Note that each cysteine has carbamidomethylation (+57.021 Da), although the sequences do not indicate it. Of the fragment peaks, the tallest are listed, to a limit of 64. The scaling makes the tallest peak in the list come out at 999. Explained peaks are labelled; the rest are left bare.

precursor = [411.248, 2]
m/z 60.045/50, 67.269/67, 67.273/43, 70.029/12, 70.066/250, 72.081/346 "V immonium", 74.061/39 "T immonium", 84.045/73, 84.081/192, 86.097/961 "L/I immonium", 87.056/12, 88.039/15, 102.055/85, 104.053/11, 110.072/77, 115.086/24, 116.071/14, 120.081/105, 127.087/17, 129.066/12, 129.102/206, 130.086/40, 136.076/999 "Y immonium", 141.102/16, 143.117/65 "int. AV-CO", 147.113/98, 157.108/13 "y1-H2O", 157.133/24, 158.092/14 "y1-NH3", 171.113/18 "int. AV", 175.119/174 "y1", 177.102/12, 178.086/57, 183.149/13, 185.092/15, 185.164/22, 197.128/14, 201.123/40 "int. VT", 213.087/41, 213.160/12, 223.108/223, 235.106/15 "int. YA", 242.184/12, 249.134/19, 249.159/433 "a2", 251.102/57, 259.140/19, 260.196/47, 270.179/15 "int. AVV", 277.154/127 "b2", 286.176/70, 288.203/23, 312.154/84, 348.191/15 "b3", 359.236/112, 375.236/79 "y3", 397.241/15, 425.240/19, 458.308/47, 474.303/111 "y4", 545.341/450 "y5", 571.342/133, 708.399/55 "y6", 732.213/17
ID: LYAVVTR
Confidence: 0.55
Next best: IYAVSIR (confidence 0.15)
The evidence is split between these peptides.

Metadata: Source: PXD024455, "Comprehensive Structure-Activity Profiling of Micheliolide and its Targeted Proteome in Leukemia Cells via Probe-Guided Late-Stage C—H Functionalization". In terms of species, the sample is from Homo sapiens. Sample details: strain: M9-ENL1; material: cell lysate; extract: neutravidin pull-down with biotinylated micheliolide probe. For digestion, trypsin was used. How were the spectra acquired? On Q Exactive Plus, using HCD.